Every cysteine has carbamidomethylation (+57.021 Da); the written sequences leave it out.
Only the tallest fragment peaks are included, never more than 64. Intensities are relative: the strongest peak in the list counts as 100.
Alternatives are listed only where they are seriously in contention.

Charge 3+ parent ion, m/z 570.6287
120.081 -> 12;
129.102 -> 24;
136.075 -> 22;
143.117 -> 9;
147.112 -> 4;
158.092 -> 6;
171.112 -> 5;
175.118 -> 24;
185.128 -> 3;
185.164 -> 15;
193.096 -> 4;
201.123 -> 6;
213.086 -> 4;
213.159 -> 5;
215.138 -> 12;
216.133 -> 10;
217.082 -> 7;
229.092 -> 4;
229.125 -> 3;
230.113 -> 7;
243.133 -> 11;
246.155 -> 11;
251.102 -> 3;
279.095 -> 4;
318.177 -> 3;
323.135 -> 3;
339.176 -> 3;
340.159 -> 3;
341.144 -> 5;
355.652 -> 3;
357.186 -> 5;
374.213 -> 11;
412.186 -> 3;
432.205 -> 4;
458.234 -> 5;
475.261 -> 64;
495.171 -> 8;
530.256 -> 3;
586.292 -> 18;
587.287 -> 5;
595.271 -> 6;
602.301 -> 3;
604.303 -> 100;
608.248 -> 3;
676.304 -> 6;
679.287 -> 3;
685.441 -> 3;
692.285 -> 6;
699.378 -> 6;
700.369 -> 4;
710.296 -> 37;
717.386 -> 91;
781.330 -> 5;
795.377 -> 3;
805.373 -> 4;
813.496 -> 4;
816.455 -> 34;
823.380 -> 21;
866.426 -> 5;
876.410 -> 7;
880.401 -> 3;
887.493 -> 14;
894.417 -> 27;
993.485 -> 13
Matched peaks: 175.118 is y1 +R; 246.155 is y2 +A; 374.213 is y3 +Q; 475.261 is y4 +T; 604.303 is y5 +E; 717.386 is y6 +I; 816.455 is y7 +V; 887.493 is y8 +A; 216.133 is b2 +SK; 432.205 is b4 +SE; 595.271 is b5 +Y; 710.296 is b6 +D; 355.652 is b6^2; 823.380 is b7 +I; 894.417 is b8 +A; 993.485 is b9 +V; 158.092 is y1-17; 357.186 is y3-17; 458.234 is y4-17; 586.292 is y5-18; 699.378 is y6-18; 692.285 is b6-18; 805.373 is b7-18; 876.410 is b8-18; 866.426 is a8; 143.117 is internal AV-28; 171.112 is internal AV; 185.128 is internal IA; 185.164 is internal VI-28; 213.159 is internal VI; 215.138 is internal IE-28; 217.082 is internal SE; 230.113 is internal TQ; 243.133 is internal IE; 251.102 is internal YD-28; 279.095 is internal YD; 495.171 is internal SEYD; 136.075 is imm. Y
Interpretation: SKSEYDIAVIETQAR
Probability: 98%
Competing matches: none in contention
Modifications: none; Formula: C73H120N20O27; Calculated mass: 1708.8632 Da; Precursor error: +0.6 ppm; Backbone bonds with an ion: 12 of 14; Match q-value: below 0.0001; From protein: ATP-dependent RNA helicase (PHATRDRAFT_43245, B7FR43); Protein's organism: Phaeodactylum tricornutum; Residues whose order the peaks leave open: S1-K2, S3-E4

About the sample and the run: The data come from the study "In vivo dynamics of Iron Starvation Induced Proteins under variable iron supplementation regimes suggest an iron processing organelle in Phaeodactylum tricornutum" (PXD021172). Origin (species): Phaeodactylum tricornutum. Conditions of this sample: material: cells. Proteins were proteolysed with trypsin. Mass spectrometer used: Q Exactive Plus.